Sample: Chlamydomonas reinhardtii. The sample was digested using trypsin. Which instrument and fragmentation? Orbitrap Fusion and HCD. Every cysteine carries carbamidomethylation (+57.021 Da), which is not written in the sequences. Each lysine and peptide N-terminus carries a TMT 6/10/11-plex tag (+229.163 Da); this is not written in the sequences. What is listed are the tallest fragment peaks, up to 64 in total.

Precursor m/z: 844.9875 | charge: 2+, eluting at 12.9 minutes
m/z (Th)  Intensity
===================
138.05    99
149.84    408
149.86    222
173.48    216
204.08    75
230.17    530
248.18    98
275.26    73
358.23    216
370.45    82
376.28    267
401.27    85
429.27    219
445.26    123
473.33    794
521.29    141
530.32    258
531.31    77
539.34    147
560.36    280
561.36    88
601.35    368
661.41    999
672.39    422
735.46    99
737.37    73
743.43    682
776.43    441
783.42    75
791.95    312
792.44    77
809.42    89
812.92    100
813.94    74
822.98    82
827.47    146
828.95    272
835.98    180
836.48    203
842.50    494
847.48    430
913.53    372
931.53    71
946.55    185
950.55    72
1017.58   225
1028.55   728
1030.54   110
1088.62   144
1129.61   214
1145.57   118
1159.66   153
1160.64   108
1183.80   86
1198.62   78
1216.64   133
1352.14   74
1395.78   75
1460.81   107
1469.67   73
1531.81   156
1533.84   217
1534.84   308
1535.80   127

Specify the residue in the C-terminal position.
Lysine, i.e. K.

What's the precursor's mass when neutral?
1687.960 Da, the result of (m/z minus 1.00728) times 2.

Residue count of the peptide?
14 residues in total.

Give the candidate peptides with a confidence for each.
GAATAAAVAN[+0.9840]TSPK - 0.99

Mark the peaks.
376.28 y1; 473.33 y2; 560.36 y3; 661.41 y4; 776.43 y5; 847.48 y6; 946.55 y7; 1017.58 y8; 1088.62 y9; 1159.66 y10; 358.23 b2; 429.27 b3; 530.32 b4; 601.35 b5; 672.39 b6; 743.43 b7; 842.50 b8; 913.53 b9; 1028.55 b10; 1129.61 b11; 1216.64 b12; 1198.62 b12-H2O; 401.27 a3; 835.98 prec-H2O++; 836.48 prec-NH3++; 230.17 intact tag

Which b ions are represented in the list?
b2, b3, b4, b5, b6, b7, b8, b9, b10, b11 and b12.

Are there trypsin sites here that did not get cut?
Zero missed sites.

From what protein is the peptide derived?
Uncharacterized protein (CHLRE_09g392867v5, A0A2K3DCH9), residues 2957 to 2970; the same sequence is also encoded elsewhere (other genes: 1).